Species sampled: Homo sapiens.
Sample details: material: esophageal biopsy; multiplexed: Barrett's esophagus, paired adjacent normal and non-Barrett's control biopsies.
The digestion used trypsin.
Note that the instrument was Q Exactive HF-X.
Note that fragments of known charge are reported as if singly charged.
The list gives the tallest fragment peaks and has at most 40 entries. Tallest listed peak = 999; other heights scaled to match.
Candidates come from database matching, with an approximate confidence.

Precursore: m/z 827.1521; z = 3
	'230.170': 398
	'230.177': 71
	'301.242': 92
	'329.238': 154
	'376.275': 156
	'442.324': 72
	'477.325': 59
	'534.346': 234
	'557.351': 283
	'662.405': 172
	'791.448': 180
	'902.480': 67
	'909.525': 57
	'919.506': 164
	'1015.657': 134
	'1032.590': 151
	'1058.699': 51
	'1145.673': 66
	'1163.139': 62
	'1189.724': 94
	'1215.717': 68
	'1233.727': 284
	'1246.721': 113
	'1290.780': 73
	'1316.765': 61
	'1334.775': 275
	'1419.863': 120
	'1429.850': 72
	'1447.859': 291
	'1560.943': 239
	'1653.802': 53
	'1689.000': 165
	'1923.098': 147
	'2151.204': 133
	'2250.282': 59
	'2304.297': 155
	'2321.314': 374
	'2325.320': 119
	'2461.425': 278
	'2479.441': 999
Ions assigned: 376.28 is y1 +K[TMT6plex] | 477.33 is y2 +T | 534.35 is y3 +G | 662.41 is y4 +Q | 791.45 is y5 +E | 919.51 is y6 +Q | 1032.59 is y7 +L | 1145.67 is y8 +L | 1246.72 is y9 +T | 1923.10 is y12 +TK[TMT6plex]W[Dioxidation] | 2151.20 is y14 +LD | 329.24 is b1 +[TMT6plex]-V | 442.32 is b2 +L | 557.35 is b3 +D | 1015.66 is b5 +TK[TMT6plex] | 1233.73 is b6 +W[Dioxidation] | 1334.78 is b7 +T | 1447.86 is b8 +L | 1560.94 is b9 +L | 1689.00 is b10 +Q | 909.53 is b11++ +E | 902.48 is y6-NH3 | 1215.72 is b6-H2O | 1316.77 is b7-H2O | 1429.85 is b8-H2O | 301.24 is a1 | 1419.86 is a8 | 2479.44 is precursor | 230.17 is cleaved tag
Match: [TMT6plex]-VLDTK[TMT6plex]W[Dioxidation]TLLQEQGTK[TMT6plex] (0.90)
Chemical formula: C103[13C]12H190N23[15N]3O33; Theoretical neutral mass: 2478.4302 Da; Matched intensity: 80%; Cleavages seen: 13 of 14